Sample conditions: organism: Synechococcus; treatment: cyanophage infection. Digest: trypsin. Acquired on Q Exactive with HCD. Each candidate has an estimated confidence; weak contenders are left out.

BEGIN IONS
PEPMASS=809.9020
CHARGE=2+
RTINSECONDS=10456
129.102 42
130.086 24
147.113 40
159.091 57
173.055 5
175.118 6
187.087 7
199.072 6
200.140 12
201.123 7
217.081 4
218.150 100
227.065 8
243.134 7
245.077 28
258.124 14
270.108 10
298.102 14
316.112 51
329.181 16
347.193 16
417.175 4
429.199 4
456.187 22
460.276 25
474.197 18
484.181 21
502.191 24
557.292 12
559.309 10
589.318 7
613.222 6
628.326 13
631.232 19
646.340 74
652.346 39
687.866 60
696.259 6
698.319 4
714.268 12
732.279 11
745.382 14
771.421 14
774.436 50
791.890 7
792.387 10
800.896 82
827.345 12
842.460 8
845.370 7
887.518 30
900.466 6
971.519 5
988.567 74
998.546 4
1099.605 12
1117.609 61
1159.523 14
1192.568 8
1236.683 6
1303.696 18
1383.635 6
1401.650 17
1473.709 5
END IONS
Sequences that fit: no reliable match